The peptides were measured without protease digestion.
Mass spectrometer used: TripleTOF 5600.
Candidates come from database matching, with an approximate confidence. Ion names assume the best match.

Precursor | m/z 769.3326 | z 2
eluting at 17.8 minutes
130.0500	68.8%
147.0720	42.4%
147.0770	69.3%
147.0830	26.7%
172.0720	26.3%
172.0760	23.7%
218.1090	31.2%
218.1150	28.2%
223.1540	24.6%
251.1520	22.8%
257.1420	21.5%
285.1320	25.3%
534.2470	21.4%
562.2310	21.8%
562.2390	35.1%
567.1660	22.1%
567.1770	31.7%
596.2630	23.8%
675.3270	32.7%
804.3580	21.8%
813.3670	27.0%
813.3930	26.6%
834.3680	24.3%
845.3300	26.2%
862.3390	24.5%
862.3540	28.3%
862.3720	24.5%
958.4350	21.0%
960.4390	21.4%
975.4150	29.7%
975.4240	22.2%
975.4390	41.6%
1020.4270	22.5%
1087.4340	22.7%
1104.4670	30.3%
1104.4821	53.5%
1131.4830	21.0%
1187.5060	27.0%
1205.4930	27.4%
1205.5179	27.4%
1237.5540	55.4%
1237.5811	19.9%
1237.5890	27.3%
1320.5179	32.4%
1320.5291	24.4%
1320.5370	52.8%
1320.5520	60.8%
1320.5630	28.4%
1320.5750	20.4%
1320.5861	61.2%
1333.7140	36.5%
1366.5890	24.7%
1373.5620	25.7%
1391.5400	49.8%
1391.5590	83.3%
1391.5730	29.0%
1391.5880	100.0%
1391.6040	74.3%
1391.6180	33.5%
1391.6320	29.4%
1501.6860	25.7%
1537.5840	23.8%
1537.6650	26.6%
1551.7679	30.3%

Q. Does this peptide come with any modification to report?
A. None.

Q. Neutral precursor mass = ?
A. The value is 1536.651 Da, the product of (m/z − 1.00728) and 2.

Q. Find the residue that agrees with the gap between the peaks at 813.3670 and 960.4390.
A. The distance between the peaks is 147.0720, which fits the residue mass of phenylalanine (F), 147.0684.

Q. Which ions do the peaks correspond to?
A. 147.0770: y1, 218.1150: y2, 813.3670: y7, 960.4390: y8, 1237.5540: y11, 1366.5890: y12, 172.0720: b2, 862.3540: b8, 975.4390: b9, 1104.4670: b10, 1205.5179: b11, 1320.5520: b12, 1391.5880: b13, 130.0500: y1-17, 845.3300: b8-17, 1087.4340: b10-17, 1187.5060: b11-18, 1373.5620: b13-18, 1537.6650: p

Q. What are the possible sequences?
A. GNEGGYFHIETDAQ
Probability correct: 99%